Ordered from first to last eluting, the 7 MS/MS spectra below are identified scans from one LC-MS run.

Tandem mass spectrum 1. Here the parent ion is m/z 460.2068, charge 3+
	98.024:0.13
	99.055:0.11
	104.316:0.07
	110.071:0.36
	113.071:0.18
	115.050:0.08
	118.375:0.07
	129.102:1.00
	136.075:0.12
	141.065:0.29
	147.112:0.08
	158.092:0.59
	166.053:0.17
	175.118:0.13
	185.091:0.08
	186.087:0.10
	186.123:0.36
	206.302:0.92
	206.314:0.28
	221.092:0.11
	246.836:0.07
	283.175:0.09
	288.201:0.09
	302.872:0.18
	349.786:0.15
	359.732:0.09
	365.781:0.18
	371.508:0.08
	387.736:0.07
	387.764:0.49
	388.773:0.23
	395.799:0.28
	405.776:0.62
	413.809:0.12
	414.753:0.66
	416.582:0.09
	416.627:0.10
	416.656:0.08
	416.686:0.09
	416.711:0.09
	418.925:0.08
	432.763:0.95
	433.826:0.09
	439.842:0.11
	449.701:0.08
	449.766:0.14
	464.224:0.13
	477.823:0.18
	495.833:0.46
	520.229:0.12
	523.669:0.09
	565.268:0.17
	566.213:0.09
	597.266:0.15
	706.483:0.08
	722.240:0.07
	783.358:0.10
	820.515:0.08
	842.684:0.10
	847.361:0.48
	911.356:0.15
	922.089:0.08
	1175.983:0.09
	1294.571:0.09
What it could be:
* NAPGKPM(+15.99)REDTM(+15.99) 90%
Protein match: Dystrophin (Dmd, P11531); Taxon: Mus musculus; Residues whose order the peaks leave open: N1-A2, P3-G4, P6-T11
What each peak is:
	98.024:0.13 "unassigned"
	99.055:0.11 "unassigned"
	104.316:0.07 "unassigned"
	110.071:0.36 "unassigned"
	113.071:0.18 "unassigned"
	115.050:0.08 "unassigned"
	118.375:0.07 "unassigned"
	129.102:1.00 "unassigned"
	136.075:0.12 "unassigned"
	141.065:0.29 "unassigned"
	147.112:0.08 "unassigned"
	158.092:0.59 "a(2)"
	166.053:0.17 "y(1)"
	175.118:0.13 "unassigned"
	185.091:0.08 "unassigned"
	186.087:0.10 "b(2)"
	186.123:0.36 "unassigned"
	206.302:0.92 "unassigned"
	206.314:0.28 "unassigned"
	221.092:0.11 "unassigned"
	246.836:0.07 "unassigned"
	283.175:0.09 "unassigned"
	288.201:0.09 "unassigned"
	302.872:0.18 "unassigned"
	349.786:0.15 "unassigned"
	359.732:0.09 "unassigned"
	365.781:0.18 "unassigned"
	371.508:0.08 "unassigned"
	387.736:0.07 "unassigned"
	387.764:0.49 "unassigned"
	388.773:0.23 "unassigned"
	395.799:0.28 "unassigned"
	405.776:0.62 "unassigned"
	413.809:0.12 "unassigned"
	414.753:0.66 "unassigned"
	416.582:0.09 "unassigned"
	416.627:0.10 "unassigned"
	416.656:0.08 "unassigned"
	416.686:0.09 "unassigned"
	416.711:0.09 "unassigned"
	418.925:0.08 "unassigned"
	432.763:0.95 "unassigned"
	433.826:0.09 "unassigned"
	439.842:0.11 "unassigned"
	449.701:0.08 "unassigned"
	449.766:0.14 "unassigned"
	464.224:0.13 "unassigned"
	477.823:0.18 "unassigned"
	495.833:0.46 "unassigned"
	520.229:0.12 "y(8)++"
	523.669:0.09 "unassigned"
	565.268:0.17 "y(10)-CH4SO++"
	566.213:0.09 "unassigned"
	597.266:0.15 "y(10)++"
	706.483:0.08 "unassigned"
	722.240:0.07 "unassigned"
	783.358:0.10 "unassigned"
	820.515:0.08 "unassigned"
	842.684:0.10 "unassigned"
	847.361:0.48 "y(7)-CH4SO"
	911.356:0.15 "y(7)"
	922.089:0.08 "unassigned"
	1175.983:0.09 "unassigned"
	1294.571:0.09 "unassigned"

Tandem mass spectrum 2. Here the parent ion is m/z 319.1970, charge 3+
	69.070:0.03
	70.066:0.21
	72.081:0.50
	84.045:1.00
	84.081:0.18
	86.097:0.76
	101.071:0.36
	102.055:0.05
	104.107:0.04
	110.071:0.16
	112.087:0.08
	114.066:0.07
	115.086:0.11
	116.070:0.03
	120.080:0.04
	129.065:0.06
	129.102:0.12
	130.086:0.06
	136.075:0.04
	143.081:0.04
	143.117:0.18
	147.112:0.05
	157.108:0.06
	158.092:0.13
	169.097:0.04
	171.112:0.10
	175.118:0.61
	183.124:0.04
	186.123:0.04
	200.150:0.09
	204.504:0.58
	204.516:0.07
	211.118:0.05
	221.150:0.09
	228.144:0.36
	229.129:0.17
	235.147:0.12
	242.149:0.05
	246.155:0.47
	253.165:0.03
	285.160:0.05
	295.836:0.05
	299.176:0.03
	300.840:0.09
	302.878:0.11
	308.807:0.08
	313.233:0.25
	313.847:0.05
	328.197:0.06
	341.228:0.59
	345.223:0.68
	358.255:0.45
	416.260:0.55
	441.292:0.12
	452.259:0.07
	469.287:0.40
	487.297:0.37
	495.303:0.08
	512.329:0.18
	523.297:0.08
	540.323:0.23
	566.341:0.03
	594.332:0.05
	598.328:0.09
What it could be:
* RALQAAVAR 99%
Protein match: Titin (Ttn, A2ASS6); Taxon: Mus musculus; Residues whose order the peaks leave open: R1-A2
What each peak is:
	69.070:0.03 "unassigned"
	70.066:0.21 "unassigned"
	72.081:0.50 "imm. V"
	84.045:1.00 "imm. Q-NH3"
	84.081:0.18 "unassigned"
	86.097:0.76 "imm. L/I"
	101.071:0.36 "imm. Q"
	102.055:0.05 "unassigned"
	104.107:0.04 "unassigned"
	110.071:0.16 "unassigned"
	112.087:0.08 "imm. R-NH3"
	114.066:0.07 "unassigned"
	115.086:0.11 "int(AA-CO)"
	116.070:0.03 "unassigned"
	120.080:0.04 "unassigned"
	129.065:0.06 "unassigned"
	129.102:0.12 "unassigned"
	130.086:0.06 "unassigned"
	136.075:0.04 "unassigned"
	143.081:0.04 "int(AA)"
	143.117:0.18 "int(AV-CO)"
	147.112:0.05 "unassigned"
	157.108:0.06 "y(1)-H2O"
	158.092:0.13 "y(1)-NH3"
	169.097:0.04 "unassigned"
	171.112:0.10 "int(AV)"
	175.118:0.61 "y(1)"
	183.124:0.04 "unassigned"
	186.123:0.04 "unassigned"
	200.150:0.09 "a(2)"
	204.504:0.58 "unassigned"
	204.516:0.07 "unassigned"
	211.118:0.05 "b(2)-NH3"
	221.150:0.09 "unassigned"
	228.144:0.36 "b(2)"
	229.129:0.17 "y(2)-NH3"
	235.147:0.12 "b(4)++"
	242.149:0.05 "int(LQ)"
	246.155:0.47 "y(2)"
	253.165:0.03 "unassigned"
	285.160:0.05 "unassigned"
	295.836:0.05 "unassigned"
	299.176:0.03 "unassigned"
	300.840:0.09 "unassigned"
	302.878:0.11 "unassigned"
	308.807:0.08 "unassigned"
	313.233:0.25 "a(3)"
	313.847:0.05 "unassigned"
	328.197:0.06 "y(3)-NH3"
	341.228:0.59 "b(3)"
	345.223:0.68 "y(3)"
	358.255:0.45 "unassigned"
	416.260:0.55 "y(4)"
	441.292:0.12 "a(4)"
	452.259:0.07 "b(4)-NH3"
	469.287:0.40 "b(4)"
	487.297:0.37 "y(5)"
	495.303:0.08 "unassigned"
	512.329:0.18 "a(5)"
	523.297:0.08 "b(5)-NH3"
	540.323:0.23 "b(5)"
	566.341:0.03 "unassigned"
	594.332:0.05 "b(6)-NH3"
	598.328:0.09 "y(6)-NH3"

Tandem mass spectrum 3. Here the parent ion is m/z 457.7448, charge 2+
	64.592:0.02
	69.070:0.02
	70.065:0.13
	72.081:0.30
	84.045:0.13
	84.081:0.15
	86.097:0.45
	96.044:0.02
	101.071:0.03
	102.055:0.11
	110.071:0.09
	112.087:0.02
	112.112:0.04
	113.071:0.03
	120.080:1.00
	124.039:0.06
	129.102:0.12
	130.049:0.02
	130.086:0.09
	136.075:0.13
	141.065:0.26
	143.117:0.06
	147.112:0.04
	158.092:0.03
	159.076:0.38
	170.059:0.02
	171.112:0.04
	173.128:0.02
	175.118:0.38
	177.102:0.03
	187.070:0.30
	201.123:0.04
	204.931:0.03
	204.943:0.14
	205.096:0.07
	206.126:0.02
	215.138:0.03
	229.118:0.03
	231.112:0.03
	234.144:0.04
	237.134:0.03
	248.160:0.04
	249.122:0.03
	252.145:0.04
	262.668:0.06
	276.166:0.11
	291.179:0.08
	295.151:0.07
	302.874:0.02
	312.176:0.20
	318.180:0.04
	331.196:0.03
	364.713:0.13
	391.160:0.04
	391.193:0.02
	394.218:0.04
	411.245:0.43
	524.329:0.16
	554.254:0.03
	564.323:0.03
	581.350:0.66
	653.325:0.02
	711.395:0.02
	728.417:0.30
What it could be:
* GEFGIVHR 99%
Protein match: Titin (Ttn, A2ASS6); Taxon: Mus musculus; Residues whose order the peaks leave open: G1-E2
What each peak is:
	64.592:0.02 "unassigned"
	69.070:0.02 "unassigned"
	70.065:0.13 "unassigned"
	72.081:0.30 "imm. V"
	84.045:0.13 "imm. E-H2O"
	84.081:0.15 "unassigned"
	86.097:0.45 "imm. L/I"
	96.044:0.02 "unassigned"
	101.071:0.03 "unassigned"
	102.055:0.11 "imm. E"
	110.071:0.09 "imm. H"
	112.087:0.02 "imm. R-NH3"
	112.112:0.04 "unassigned"
	113.071:0.03 "unassigned"
	120.080:1.00 "imm. F"
	124.039:0.06 "unassigned"
	129.102:0.12 "unassigned"
	130.049:0.02 "unassigned"
	130.086:0.09 "unassigned"
	136.075:0.13 "unassigned"
	141.065:0.26 "unassigned"
	143.117:0.06 "int(GI-CO)"
	147.112:0.04 "unassigned"
	158.092:0.03 "y(1)-NH3"
	159.076:0.38 "a(2)"
	170.059:0.02 "unassigned"
	171.112:0.04 "int(GI)"
	173.128:0.02 "unassigned"
	175.118:0.38 "y(1)"
	177.102:0.03 "int(FG-CO)"
	187.070:0.30 "b(2)"
	201.123:0.04 "unassigned"
	204.931:0.03 "unassigned"
	204.943:0.14 "unassigned"
	205.096:0.07 "int(FG)"
	206.126:0.02 "unassigned"
	215.138:0.03 "unassigned"
	229.118:0.03 "unassigned"
	231.112:0.03 "unassigned"
	234.144:0.04 "unassigned"
	237.134:0.03 "int(VH)"
	248.160:0.04 "unassigned"
	249.122:0.03 "unassigned"
	252.145:0.04 "unassigned"
	262.668:0.06 "y(4)++"
	276.166:0.11 "unassigned"
	291.179:0.08 "y(5)++"
	295.151:0.07 "y(2)-NH3"
	302.874:0.02 "unassigned"
	312.176:0.20 "y(2)"
	318.180:0.04 "int(FGI)"
	331.196:0.03 "unassigned"
	364.713:0.13 "y(6)++"
	391.160:0.04 "b(4)"
	391.193:0.02 "unassigned"
	394.218:0.04 "y(3)-NH3"
	411.245:0.43 "y(3)"
	524.329:0.16 "y(4)"
	554.254:0.03 "unassigned"
	564.323:0.03 "y(5)-NH3"
	581.350:0.66 "y(5)"
	653.325:0.02 "unassigned"
	711.395:0.02 "y(6)-NH3"
	728.417:0.30 "y(6)"

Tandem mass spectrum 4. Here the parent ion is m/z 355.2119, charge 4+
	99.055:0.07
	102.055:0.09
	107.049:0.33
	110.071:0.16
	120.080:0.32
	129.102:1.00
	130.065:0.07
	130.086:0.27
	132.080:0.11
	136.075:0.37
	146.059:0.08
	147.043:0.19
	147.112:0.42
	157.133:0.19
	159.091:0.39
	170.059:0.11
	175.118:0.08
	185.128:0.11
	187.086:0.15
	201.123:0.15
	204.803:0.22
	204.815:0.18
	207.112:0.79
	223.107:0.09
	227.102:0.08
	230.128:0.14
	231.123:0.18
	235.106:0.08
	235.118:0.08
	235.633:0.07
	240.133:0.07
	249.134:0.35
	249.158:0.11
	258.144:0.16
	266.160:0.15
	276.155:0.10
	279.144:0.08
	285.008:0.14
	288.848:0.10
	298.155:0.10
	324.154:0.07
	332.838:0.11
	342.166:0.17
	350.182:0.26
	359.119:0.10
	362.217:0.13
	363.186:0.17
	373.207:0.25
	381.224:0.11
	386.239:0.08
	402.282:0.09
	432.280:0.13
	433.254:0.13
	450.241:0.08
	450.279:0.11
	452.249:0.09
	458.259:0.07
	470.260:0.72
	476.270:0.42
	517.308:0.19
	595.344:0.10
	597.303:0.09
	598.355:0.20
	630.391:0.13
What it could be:
* KHIAIAWKPPEK 99%
Protein match: Titin (Ttn, A2ASS6); Taxon: Mus musculus; Residues whose order the peaks leave open: K1-H2, I3-A4, I5-W7
What each peak is:
	99.055:0.07 "unassigned"
	102.055:0.09 "imm. E"
	107.049:0.33 "unassigned"
	110.071:0.16 "imm. H"
	120.080:0.32 "unassigned"
	129.102:1.00 "y(1)-H2O"
	130.065:0.07 "unassigned"
	130.086:0.27 "y(1)-NH3"
	132.080:0.11 "unassigned"
	136.075:0.37 "unassigned"
	146.059:0.08 "unassigned"
	147.043:0.19 "unassigned"
	147.112:0.42 "y(1)"
	157.133:0.19 "unassigned"
	159.091:0.39 "imm. W"
	170.059:0.11 "unassigned"
	175.118:0.08 "unassigned"
	185.128:0.11 "unassigned"
	187.086:0.15 "unassigned"
	201.123:0.15 "unassigned"
	204.803:0.22 "unassigned"
	204.815:0.18 "unassigned"
	207.112:0.79 "unassigned"
	223.107:0.09 "unassigned"
	227.102:0.08 "unassigned"
	230.128:0.14 "unassigned"
	231.123:0.18 "unassigned"
	235.106:0.08 "unassigned"
	235.118:0.08 "unassigned"
	235.633:0.07 "y(4)++"
	240.133:0.07 "unassigned"
	249.134:0.35 "b(2)-NH3"
	249.158:0.11 "unassigned"
	258.144:0.16 "y(2)-H2O"
	266.160:0.15 "b(2)"
	276.155:0.10 "y(2)"
	279.144:0.08 "unassigned"
	285.008:0.14 "unassigned"
	288.848:0.10 "unassigned"
	298.155:0.10 "unassigned"
	324.154:0.07 "int(PPE)"
	332.838:0.11 "unassigned"
	342.166:0.17 "unassigned"
	350.182:0.26 "unassigned"
	359.119:0.10 "unassigned"
	362.217:0.13 "b(3)-NH3"
	363.186:0.17 "unassigned"
	373.207:0.25 "y(3)"
	381.224:0.11 "unassigned"
	386.239:0.08 "unassigned"
	402.282:0.09 "unassigned"
	432.280:0.13 "unassigned"
	433.254:0.13 "b(4)-NH3"
	450.241:0.08 "unassigned"
	450.279:0.11 "b(4)"
	452.249:0.09 "y(4)-H2O"
	458.259:0.07 "unassigned"
	470.260:0.72 "y(4)"
	476.270:0.42 "y(8)-NH3++"
	517.308:0.19 "unassigned"
	595.344:0.10 "unassigned"
	597.303:0.09 "unassigned"
	598.355:0.20 "y(5)"
	630.391:0.13 "unassigned"

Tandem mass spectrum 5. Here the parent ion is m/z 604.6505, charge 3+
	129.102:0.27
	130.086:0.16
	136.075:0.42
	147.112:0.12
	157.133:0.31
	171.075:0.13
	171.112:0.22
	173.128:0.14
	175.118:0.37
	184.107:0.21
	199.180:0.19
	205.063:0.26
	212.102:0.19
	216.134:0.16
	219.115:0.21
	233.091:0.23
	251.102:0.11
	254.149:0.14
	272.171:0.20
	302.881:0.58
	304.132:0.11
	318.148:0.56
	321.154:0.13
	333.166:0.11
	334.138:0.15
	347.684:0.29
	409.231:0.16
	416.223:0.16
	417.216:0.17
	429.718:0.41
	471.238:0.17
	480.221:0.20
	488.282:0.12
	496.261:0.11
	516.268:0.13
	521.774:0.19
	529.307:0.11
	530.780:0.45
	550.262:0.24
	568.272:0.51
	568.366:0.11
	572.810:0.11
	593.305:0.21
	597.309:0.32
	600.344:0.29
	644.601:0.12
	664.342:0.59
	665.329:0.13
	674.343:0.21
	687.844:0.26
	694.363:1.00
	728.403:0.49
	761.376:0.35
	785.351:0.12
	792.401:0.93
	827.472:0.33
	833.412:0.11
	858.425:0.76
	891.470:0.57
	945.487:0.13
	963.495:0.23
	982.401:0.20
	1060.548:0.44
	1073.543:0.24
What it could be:
* ALPGPSTQPPATPTSPHR 90%
Protein match: Striated muscle-specific serine/threonine-protein kinase (Speg, Q62407); Taxon: Mus musculus; Residues whose order the peaks leave open: A1-Q8, P10-T12, P16-H17
What each peak is:
	129.102:0.27 "unassigned"
	130.086:0.16 "unassigned"
	136.075:0.42 "unassigned"
	147.112:0.12 "unassigned"
	157.133:0.31 "a(2)"
	171.075:0.13 "unassigned"
	171.112:0.22 "unassigned"
	173.128:0.14 "unassigned"
	175.118:0.37 "y(1)"
	184.107:0.21 "unassigned"
	199.180:0.19 "unassigned"
	205.063:0.26 "unassigned"
	212.102:0.19 "unassigned"
	216.134:0.16 "unassigned"
	219.115:0.21 "unassigned"
	233.091:0.23 "unassigned"
	251.102:0.11 "unassigned"
	254.149:0.14 "unassigned"
	272.171:0.20 "unassigned"
	302.881:0.58 "unassigned"
	304.132:0.11 "unassigned"
	318.148:0.56 "unassigned"
	321.154:0.13 "unassigned"
	333.166:0.11 "unassigned"
	334.138:0.15 "unassigned"
	347.684:0.29 "y(6)++"
	409.231:0.16 "y(3)"
	416.223:0.16 "unassigned"
	417.216:0.17 "unassigned"
	429.718:0.41 "unassigned"
	471.238:0.17 "unassigned"
	480.221:0.20 "unassigned"
	488.282:0.12 "unassigned"
	496.261:0.11 "y(4)"
	516.268:0.13 "unassigned"
	521.774:0.19 "y(10)-H2O++"
	529.307:0.11 "unassigned"
	530.780:0.45 "y(10)++"
	550.262:0.24 "unassigned"
	568.272:0.51 "int(PGPSTQ)"
	568.366:0.11 "unassigned"
	572.810:0.11 "unassigned"
	593.305:0.21 "unassigned"
	597.309:0.32 "y(5)"
	600.344:0.29 "unassigned"
	644.601:0.12 "unassigned"
	664.342:0.59 "unassigned"
	665.329:0.13 "unassigned"
	674.343:0.21 "unassigned"
	687.844:0.26 "unassigned"
	694.363:1.00 "y(6)"
	728.403:0.49 "unassigned"
	761.376:0.35 "unassigned"
	785.351:0.12 "unassigned"
	792.401:0.93 "unassigned"
	827.472:0.33 "unassigned"
	833.412:0.11 "unassigned"
	858.425:0.76 "unassigned"
	891.470:0.57 "unassigned"
	945.487:0.13 "y(9)-H2O"
	963.495:0.23 "y(9)"
	982.401:0.20 "unassigned"
	1060.548:0.44 "y(10)"
	1073.543:0.24 "unassigned"
Probable second peptide in the scan: LGM(+15.99)VQAIM(+15.99)SAR (2+, m/z 604.81): 171.112 = b(2), 318.148 = b(3), 417.216 = b(4), 480.221 = y(4), 593.305 = y(5), 664.342 = y(6), 792.401 = y(7), 891.470 = y(8)

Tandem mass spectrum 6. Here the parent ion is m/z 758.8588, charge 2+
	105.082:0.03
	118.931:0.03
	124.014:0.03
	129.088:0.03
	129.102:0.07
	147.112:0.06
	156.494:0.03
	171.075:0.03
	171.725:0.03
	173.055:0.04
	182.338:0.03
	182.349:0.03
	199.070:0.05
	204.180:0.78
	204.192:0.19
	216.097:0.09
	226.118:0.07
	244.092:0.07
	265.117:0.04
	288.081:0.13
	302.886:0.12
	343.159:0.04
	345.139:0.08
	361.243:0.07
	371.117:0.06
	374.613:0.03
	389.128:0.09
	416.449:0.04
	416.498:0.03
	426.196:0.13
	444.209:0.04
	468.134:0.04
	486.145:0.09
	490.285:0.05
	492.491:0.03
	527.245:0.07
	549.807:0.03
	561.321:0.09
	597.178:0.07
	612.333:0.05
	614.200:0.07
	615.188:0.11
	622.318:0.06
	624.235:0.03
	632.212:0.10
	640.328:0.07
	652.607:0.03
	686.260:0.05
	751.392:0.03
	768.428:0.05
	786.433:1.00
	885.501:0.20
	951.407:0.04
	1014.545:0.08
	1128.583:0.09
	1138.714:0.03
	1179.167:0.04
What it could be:
* DGDTNEVPQAETLK 99%
Protein match: Titin (Ttn, A2ASS6); Taxon: Mus musculus; Residues whose order the peaks leave open: D1-G2, P8-Q9, T12-L13
What each peak is:
	105.082:0.03 "unassigned"
	118.931:0.03 "unassigned"
	124.014:0.03 "unassigned"
	129.088:0.03 "unassigned"
	129.102:0.07 "y(1)-H2O"
	147.112:0.06 "y(1)"
	156.494:0.03 "unassigned"
	171.075:0.03 "unassigned"
	171.725:0.03 "unassigned"
	173.055:0.04 "b(2)"
	182.338:0.03 "unassigned"
	182.349:0.03 "unassigned"
	199.070:0.05 "unassigned"
	204.180:0.78 "unassigned"
	204.192:0.19 "unassigned"
	216.097:0.09 "int(TN)"
	226.118:0.07 "int(PQ)"
	244.092:0.07 "int(NE)"
	265.117:0.04 "unassigned"
	288.081:0.13 "b(3)"
	302.886:0.12 "unassigned"
	343.159:0.04 "int(NEV)"
	345.139:0.08 "int(TNE)"
	361.243:0.07 "y(3)"
	371.117:0.06 "b(4)-H2O"
	374.613:0.03 "unassigned"
	389.128:0.09 "b(4)"
	416.449:0.04 "unassigned"
	416.498:0.03 "unassigned"
	426.196:0.13 "int(PQAE)"
	444.209:0.04 "int(TNEV)"
	468.134:0.04 "unassigned"
	486.145:0.09 "b(5)-NH3"
	490.285:0.05 "y(4)"
	492.491:0.03 "unassigned"
	527.245:0.07 "int(PQAET)"
	549.807:0.03 "unassigned"
	561.321:0.09 "y(5)"
	597.178:0.07 "unassigned"
	612.333:0.05 "unassigned"
	614.200:0.07 "b(6)-H2O"
	615.188:0.11 "b(6)-NH3"
	622.318:0.06 "unassigned"
	624.235:0.03 "unassigned"
	632.212:0.10 "b(6)"
	640.328:0.07 "int(PQAETL)"
	652.607:0.03 "unassigned"
	686.260:0.05 "unassigned"
	751.392:0.03 "unassigned"
	768.428:0.05 "y(7)-H2O"
	786.433:1.00 "y(7)"
	885.501:0.20 "y(8)"
	951.407:0.04 "unassigned"
	1014.545:0.08 "y(9)"
	1128.583:0.09 "y(10)"
	1138.714:0.03 "unassigned"
	1179.167:0.04 "unassigned"

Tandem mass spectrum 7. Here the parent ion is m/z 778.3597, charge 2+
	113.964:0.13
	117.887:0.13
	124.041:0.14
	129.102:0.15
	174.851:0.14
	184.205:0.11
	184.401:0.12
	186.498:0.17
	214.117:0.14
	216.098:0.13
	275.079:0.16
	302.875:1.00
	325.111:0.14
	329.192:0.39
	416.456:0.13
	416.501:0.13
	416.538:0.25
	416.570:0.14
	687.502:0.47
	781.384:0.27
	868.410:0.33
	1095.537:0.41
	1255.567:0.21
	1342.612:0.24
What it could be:
* GGVSC(+57.02)GGLSYSTTPGR 90%
Residues whose order the peaks leave open: G1-V3, G6-L8, Y10-T13, P14-R16
What each peak is:
	113.964:0.13 "unassigned"
	117.887:0.13 "unassigned"
	124.041:0.14 "unassigned"
	129.102:0.15 "unassigned"
	174.851:0.14 "unassigned"
	184.205:0.11 "unassigned"
	184.401:0.12 "unassigned"
	186.498:0.17 "unassigned"
	214.117:0.14 "b(3)"
	216.098:0.13 "unassigned"
	275.079:0.16 "int(C(+57.02)GG)"
	302.875:1.00 "unassigned"
	325.111:0.14 "unassigned"
	329.192:0.39 "y(3)"
	416.456:0.13 "unassigned"
	416.501:0.13 "unassigned"
	416.538:0.25 "unassigned"
	416.570:0.14 "unassigned"
	687.502:0.47 "unassigned"
	781.384:0.27 "y(7)"
	868.410:0.33 "y(8)"
	1095.537:0.41 "y(11)"
	1255.567:0.21 "y(12)"
	1342.612:0.24 "y(13)"

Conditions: Organism(s): Mus musculus. The proteins had been digested by trypsin. Which instrument and fragmentation? Q Exactive and HCD.